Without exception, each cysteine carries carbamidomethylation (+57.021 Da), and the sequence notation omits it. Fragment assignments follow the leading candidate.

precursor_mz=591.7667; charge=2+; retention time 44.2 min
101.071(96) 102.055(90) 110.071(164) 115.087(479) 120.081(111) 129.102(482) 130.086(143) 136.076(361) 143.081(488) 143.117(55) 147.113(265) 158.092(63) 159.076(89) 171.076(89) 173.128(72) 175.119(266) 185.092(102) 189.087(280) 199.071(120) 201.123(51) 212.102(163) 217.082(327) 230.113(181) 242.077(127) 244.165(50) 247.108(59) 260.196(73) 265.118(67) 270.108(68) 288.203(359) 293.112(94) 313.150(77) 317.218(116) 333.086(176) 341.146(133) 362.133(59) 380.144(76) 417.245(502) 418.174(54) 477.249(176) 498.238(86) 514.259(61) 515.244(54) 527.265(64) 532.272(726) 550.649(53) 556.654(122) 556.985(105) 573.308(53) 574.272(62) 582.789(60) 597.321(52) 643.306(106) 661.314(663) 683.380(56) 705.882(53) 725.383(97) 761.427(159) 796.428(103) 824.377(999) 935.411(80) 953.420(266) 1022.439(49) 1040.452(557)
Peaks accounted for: 824.377 [y6] | 532.272 [y4] | 661.314 [y5] | 1040.452 [y8] | 417.245 [y3] | 143.081 [b2] | 115.087 [a2] | 136.076 [Imm-Y] | 288.203 [y2] | 217.082 [int(SE)] | 189.087 [int(SE-CO)] | 175.119 [y1] | 953.420 [y7] | 230.113 [b3] | 212.102 [b3-H2O] | 341.146 [b4-H2O] | 199.071 [int(SE-H2O)] | 643.306 [y5-H2O] | 293.112 [int(EY)] | 102.055 [Imm-E] | 159.076 [int(AS)] | 935.411 [y7-H2O] | 380.144 [int(SEY)] | 265.118 [int(EY-CO)] | 158.092 [y1-NH3] | 514.259 [y4-H2O] | 362.133 [int(SEY-H2O)] | 515.244 [y4-NH3] | 1022.439 [y8-H2O]
Best hit: AASEYEN[Deamidated]EIR 99%
Theoretical neutral mass: 1181.5200 Da | Cleavages seen: 8 of 9 | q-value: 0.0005 | Taxon: Mus musculus | Neutral mass: 1181.519 Da | Residues whose order the peaks leave open: none

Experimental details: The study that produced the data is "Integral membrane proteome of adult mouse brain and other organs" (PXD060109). In terms of species, the sample is from Mus musculus. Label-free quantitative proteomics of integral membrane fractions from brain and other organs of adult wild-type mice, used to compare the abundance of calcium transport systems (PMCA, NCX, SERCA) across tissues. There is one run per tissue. The sample: genotype: wild type; material: bladder; extract: integral membrane fraction (carbonate-extracted); time: adult. enzyme=trypsin.